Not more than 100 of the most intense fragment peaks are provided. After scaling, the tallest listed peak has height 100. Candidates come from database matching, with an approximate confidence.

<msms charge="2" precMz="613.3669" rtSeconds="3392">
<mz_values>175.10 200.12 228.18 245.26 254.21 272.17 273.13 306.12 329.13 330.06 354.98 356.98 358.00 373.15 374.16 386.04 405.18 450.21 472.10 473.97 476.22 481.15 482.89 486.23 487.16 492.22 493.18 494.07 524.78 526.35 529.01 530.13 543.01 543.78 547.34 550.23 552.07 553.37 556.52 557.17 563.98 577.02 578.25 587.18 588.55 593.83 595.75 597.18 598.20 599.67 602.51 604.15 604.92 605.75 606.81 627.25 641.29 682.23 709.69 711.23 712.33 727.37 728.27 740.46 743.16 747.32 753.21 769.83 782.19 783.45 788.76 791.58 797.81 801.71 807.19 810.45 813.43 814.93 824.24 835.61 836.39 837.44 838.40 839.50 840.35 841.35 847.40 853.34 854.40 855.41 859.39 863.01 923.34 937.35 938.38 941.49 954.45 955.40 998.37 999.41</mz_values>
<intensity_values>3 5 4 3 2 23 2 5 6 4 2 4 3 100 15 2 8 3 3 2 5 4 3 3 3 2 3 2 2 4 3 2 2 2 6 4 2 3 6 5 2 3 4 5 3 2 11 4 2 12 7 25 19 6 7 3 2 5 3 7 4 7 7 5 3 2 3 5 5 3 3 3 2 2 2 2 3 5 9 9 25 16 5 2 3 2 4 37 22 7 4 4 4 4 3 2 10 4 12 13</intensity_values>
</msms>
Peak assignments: 175.10 [y1 +R] | 272.17 [y2 +P] | 373.15 [y3 +T] | 486.23 [y4 +L] | 727.37 [y6 +QL] | 941.49 [y8 +TL] | 998.37 [y9 +G] | 228.18 [b2 +NI] | 386.04 [b4 +GT] | 627.25 [b6 +LQ] | 740.46 [b7 +L] | 853.34 [b8 +L] | 954.45 [b9 +T] | 835.61 [b8-H2O] | 836.39 [b8-NH3] | 200.12 [a2] | 604.15 [precursor-H2O^2+] | 374.16 [y3 isotope] | 837.44 [b8-NH3 isotope] | 854.40 [b8 isotope] | 955.40 [b9 isotope]
Interpretation: NIGTLQLLTPR
Confidence: confident, 99%
PTMs: none
Calculated monoisotopic mass: 1224.7190 Da
Explained intensity: 50%
Bond coverage: 9 of 10
Neutral mass: 1224.719 Da
Order not shown by the fragments: N1-I2

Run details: The peptides result from digestion with trypsin. Ion dissociation was performed by CID. Fragment tolerance: 0.5 m/z.